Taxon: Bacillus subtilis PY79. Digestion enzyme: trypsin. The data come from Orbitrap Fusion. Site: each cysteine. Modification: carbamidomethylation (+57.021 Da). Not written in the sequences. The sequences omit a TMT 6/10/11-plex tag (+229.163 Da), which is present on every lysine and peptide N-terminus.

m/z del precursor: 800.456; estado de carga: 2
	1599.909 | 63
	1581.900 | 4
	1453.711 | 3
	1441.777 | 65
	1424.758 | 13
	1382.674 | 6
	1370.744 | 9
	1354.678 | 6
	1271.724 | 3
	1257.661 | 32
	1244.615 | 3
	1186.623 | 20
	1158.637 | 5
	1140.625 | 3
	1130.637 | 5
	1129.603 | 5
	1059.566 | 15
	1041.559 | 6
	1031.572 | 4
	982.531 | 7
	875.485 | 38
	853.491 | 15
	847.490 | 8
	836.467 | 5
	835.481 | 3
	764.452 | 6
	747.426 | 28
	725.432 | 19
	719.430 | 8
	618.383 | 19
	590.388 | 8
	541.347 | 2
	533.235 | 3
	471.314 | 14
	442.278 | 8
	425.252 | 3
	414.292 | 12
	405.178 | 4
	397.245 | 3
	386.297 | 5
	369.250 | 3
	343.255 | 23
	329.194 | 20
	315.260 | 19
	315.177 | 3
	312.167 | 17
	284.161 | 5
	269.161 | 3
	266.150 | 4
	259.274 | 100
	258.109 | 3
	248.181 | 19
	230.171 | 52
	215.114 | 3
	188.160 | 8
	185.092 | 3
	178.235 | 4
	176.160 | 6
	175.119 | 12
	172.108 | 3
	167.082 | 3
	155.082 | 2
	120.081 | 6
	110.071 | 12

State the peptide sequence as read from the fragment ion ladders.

The neutral mass is 1598.897 Da for the 2+ precursor at m/z 800.456.

y ladder, read from the C-terminal end, beginning with water plus a proton (19.018):
y1 175.119: +156.101 = R
y3 329.194: +154.075 = a mass that would fit G + P
y4 442.278: +113.084 = L/I
y5 541.347: +99.069 = V
y7 725.432: +184.085 = a mass that would fit P + S
y8 853.491: +128.059 = Q
y9 982.531: +129.040 = E
y10 1129.603: +147.072 = F
y11 1186.623: +57.020 = G
y12 1257.661: +71.038 = A
From the end of the y ladder to the whole peptide (MH+): 342.24 = L/I with the terminal +229.16

b ladder, starting at 1.007 for a proton, read from the N-terminus:
b1 343.255: +342.248 = L/I with the terminal +229.16
b2 414.292: +71.037 = A
b3 471.314: +57.022 = G
b4 618.383: +147.069 = F
b5 747.426: +129.043 = E
b6 875.485: +128.059 = Q
b8 1059.566: +184.081 = a mass that would fit P + S
b9 1158.637: +99.071 = V
b10 1271.724: +113.087 = L/I
Taking water and the last b ion from MH+ leaves 310.17 = an unresolved gap

Reading, N- to C-terminus: LAGFEQ<184.081>VL<154.075>R (unresolved stretches are given as masses). Any L could be I.

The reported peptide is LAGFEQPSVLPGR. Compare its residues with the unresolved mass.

- PS: calculated 184.085, observed 184.081
- PG: calculated 154.074, observed 154.075
The peptide's calculated mass is 1598.898 Da.

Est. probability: 99%
Fragment matches: 175.119 = y1; 329.194 = y3; 442.278 = y4; 541.347 = y5; 725.432 = y7; 853.491 = y8; 982.531 = y9; 1129.603 = y10; 1186.623 = y11; 1257.661 = y12; 343.255 = b1; 414.292 = b2; 471.314 = b3; 618.383 = b4; 747.426 = b5; 875.485 = b6; 1059.566 = b8; 1158.637 = b9; 1271.724 = b10; 215.114 = y2-NH3; 312.167 = y3-NH3; 425.252 = y4-NH3; 835.481 = y8-H2O; 836.467 = y8-NH3; 1041.559 = b8-H2O; 1140.625 = b9-H2O; 315.260 = a1; 386.297 = a2; 590.388 = a4; 719.430 = a5; 847.490 = a6; 1031.572 = a8; 1130.637 = a9; 1599.909 = precursor; 155.082 = int PG; 167.082 = int PS-H2O; 185.092 = int PS; 258.109 = int EQ; 266.150 = int PSV-H2O; 284.161 = int PSV; 397.245 = int PSVL; 405.178 = int FEQ; 120.081 = imm F; 230.171 = cleaved tag